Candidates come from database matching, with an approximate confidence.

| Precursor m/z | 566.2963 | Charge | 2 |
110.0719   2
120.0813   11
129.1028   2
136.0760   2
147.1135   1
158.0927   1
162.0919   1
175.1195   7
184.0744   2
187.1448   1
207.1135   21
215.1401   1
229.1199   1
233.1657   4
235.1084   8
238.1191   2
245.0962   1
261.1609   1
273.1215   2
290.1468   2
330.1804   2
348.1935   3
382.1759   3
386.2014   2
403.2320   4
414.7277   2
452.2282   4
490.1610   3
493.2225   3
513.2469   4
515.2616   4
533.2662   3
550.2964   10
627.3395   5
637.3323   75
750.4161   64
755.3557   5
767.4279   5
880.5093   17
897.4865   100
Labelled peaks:
- 897.4865: y7
- 637.3323: y5
- 750.4161: y6
- 207.1135: a2
- 120.0813: F immonium
- 550.2964: y4
- 235.1084: b2
- 175.1195: y1
- 233.1657: int FL-CO
- 403.2320: y3
- 382.1759: b3
- 348.1935: int FLS
- 386.2014: y3-NH3
- 330.1804: int FLS-H2O
- 290.1468: y2
- 273.1215: y2-NH3
- 158.0927: y1-NH3
- 261.1609: int FL
- 229.1199: int LD
Assignment: SFFLSFLDR (firm, 99%)
PTMs: none; Chemical formula: C55H78N12O14; Mass error: +1.8 ppm; Intensity explained: 82%; Bonds covered: 7 of 8; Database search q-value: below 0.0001; Order not shown by the fragments: S1-F2

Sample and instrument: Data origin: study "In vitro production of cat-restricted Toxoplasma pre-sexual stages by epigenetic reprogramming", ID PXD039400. Species listed for the study: Homo sapiens and Toxoplasma gondii RH. Sample conditions: strain: RH AP2XII-1 mAID / AP2XI-2 mAID; material: infected human foreskin fibroblast cells; genotype: AP2XII-1 and AP2XI-2 conditional double knockdown (auxin-inducible degron); treatment: indole-3-acetic acid (AP2 depletion); time: 48 h; medium: DMEM with 10% fetal bovine serum. Proteolysis was carried out with trypsin. Data acquired on Q Exactive HF.